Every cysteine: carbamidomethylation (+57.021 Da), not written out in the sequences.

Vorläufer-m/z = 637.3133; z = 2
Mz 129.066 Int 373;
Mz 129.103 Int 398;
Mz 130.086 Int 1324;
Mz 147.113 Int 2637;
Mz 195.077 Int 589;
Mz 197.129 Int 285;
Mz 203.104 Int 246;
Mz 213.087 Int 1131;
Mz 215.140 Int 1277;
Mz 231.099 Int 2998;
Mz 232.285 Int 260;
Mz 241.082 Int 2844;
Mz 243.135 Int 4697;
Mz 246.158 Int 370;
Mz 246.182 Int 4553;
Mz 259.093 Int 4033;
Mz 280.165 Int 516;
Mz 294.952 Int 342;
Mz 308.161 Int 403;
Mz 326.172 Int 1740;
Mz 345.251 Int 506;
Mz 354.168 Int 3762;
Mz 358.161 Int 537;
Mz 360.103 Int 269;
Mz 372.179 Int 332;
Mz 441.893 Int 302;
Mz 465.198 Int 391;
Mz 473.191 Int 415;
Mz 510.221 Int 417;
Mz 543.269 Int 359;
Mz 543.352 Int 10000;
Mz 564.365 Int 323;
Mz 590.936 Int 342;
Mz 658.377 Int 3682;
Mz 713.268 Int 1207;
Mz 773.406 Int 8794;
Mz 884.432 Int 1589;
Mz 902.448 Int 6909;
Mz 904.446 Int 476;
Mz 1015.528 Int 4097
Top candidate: EELEDDPTVVK
ID confidence: almost certain, 99%
Modified residues: none
Formula: C54H88N12O23
Calculated monoisotopic mass: 1272.6085 Da
Precursor error: +2.8 ppm
Explained intensity: 90%
Backbone bonds with an ion: 8 of 10
Protein: Mitochondrial transcription rescue factor 1 (MTRES1, Q9P0P8)
Residues: 120-130
Taxon: Homo sapiens
Annotation:
m/z 129.103: y1-H2O
m/z 130.086: y1-NH3
m/z 147.113: y1
m/z 213.087: int DP
m/z 215.140: int EL-CO
m/z 231.099: a2
m/z 241.082: b2-H2O
m/z 243.135: int EL
m/z 246.182: y2
m/z 259.093: b2
m/z 345.251: y3
m/z 354.168: b3-H2O
m/z 358.161: int LED
m/z 360.103: int EDD
m/z 372.179: b3
m/z 473.191: int LEDD
m/z 543.352: y5
m/z 658.377: y6
m/z 713.268: b6-H2O
m/z 773.406: y7
m/z 884.432: y8-H2O
m/z 902.448: y8
m/z 1015.528: y9

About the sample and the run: The material is from Homo sapiens. The fragments were produced by HCD.